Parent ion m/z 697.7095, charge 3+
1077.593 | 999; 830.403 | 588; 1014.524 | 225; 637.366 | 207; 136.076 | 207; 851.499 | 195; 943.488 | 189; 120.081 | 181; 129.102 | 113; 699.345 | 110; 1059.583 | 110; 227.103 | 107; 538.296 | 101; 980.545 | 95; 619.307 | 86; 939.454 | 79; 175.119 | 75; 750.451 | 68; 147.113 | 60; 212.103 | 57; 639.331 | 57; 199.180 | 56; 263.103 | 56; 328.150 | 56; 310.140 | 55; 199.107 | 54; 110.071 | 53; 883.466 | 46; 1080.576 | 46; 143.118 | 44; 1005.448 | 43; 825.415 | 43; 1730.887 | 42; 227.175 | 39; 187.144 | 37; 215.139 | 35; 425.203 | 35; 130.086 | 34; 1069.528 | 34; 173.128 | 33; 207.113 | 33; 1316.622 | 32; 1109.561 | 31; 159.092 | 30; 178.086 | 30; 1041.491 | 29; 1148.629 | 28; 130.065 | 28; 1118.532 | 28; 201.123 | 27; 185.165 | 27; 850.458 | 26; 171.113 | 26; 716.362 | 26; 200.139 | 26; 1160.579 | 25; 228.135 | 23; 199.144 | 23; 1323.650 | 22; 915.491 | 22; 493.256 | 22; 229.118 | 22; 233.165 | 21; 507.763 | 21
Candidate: KLFDDPNIAPETIVSIYR
Chance of being right: 0.99
Modified residues: none | Formula: C96H151N23O29 | Share of listed intensity explained: 75% | Bond coverage: 11 of 17 | From protein: U4/U6 small nuclear ribonucleoprotein Prp3 (LOC104246186, A0A1U7Y802) | Residues: 707-724 | Precursor neutral mass: 2090.107 Da | Stretches of unproven order: K1-D5, S15-Y17
Peak identities: 120.081: imm F; 136.076: imm Y; 173.128: internal SI-CO; 175.119: y1+; 187.144: internal TI-CO; 199.107: internal PE-CO; 200.139: internal NI-CO; 201.123: internal SI; 212.103: internal PN; 215.139: internal TI; 227.103: internal PE; 228.135: internal NI; 263.103: internal FD; 310.140: internal PET-H2O; 328.150: internal PET; 507.763: b9++; 538.296: y4+; 619.307: b5+; 637.366: y5+; 716.362: b6+; 750.451: y6+; 830.403: b7+; 851.499: y7+; 915.491: a8+; 943.488: b8+; 980.545: y8+; 1014.524: b9+; 1059.583: y9-H2O+; 1077.593: y9+; 1148.629: y10+; 1323.650: b12-H2O+

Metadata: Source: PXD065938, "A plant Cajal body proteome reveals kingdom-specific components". organism=Nicotiana benthamiana. Sample details: material: leaf nuclear fractions and isolated Cajal bodies; extract: fluorescence-activated sorted nuclei and particles, crosslink reversed; method: label-free, Orbitrap Exploris 480, top20 HCD; pooled peak list. For digestion, trypsin was used. These are deconvoluted peaks, so an ion of higher charge, the precursor included, can appear at its 1+ m/z.